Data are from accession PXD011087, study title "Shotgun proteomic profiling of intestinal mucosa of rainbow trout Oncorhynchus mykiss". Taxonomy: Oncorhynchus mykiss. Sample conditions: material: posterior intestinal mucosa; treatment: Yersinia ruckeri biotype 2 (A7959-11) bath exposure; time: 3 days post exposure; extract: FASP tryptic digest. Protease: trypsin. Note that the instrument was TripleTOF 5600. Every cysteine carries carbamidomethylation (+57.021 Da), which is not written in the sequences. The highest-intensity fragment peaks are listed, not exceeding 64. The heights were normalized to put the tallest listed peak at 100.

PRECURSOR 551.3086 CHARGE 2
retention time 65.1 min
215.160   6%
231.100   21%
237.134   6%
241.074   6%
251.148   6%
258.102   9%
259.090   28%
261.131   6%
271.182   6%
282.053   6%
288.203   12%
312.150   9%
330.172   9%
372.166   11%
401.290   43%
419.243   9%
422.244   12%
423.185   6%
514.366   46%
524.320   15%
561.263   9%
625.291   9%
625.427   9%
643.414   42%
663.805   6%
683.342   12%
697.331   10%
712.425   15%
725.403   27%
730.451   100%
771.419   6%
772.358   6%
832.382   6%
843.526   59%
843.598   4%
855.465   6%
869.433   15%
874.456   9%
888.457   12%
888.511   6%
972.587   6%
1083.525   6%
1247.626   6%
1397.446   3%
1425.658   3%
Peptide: EELSELLLR
Chance of being right: 0.99
Modifications: none; Formula: C48H84N12O17; Calculated monoisotopic mass: 1100.6077 Da; Bonds covered: 7 of 8; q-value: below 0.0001; Measured neutral mass: 1100.603 Da
Assignments:
- 231.100: a2
- 259.090: b2
- 288.203: y2
- 401.290: y3
- 514.366: y4
- 643.414: y5
- 712.425: y6-H2O
- 730.451: y6
- 843.526: y7
- 972.587: y8